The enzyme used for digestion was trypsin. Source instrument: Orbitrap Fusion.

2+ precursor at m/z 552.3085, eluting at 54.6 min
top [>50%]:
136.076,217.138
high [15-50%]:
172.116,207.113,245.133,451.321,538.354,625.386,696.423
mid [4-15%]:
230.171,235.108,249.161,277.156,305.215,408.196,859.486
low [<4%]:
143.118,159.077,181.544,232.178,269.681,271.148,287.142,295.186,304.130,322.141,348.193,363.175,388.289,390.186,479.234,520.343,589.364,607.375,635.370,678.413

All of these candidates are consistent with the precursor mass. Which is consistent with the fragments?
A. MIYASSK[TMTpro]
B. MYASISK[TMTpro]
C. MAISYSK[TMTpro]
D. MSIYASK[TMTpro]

A - MIYASSK[TMTpro].

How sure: secure, 99%
Peaks accounted for:
217.138 → a(2)
136.076 → Imm-Y
625.386 → y(3)
245.133 → b(2)
207.113 → YA-CO internal
696.423 → y(4)
538.354 → y(2)
451.321 → y(1)
235.108 → YA internal
859.486 → y(5)
408.196 → b(3)
305.215 → cleaved tag
249.161 → IY-CO internal
277.156 → IY internal
322.141 → YAS internal
607.375 → y(3)-H2O
304.130 → YAS-H2O internal
678.413 → y(4)-H2O
390.186 → b(3)-H2O
348.193 → IYA internal
520.343 → y(2)-H2O
159.077 → AS internal
479.234 → b(4)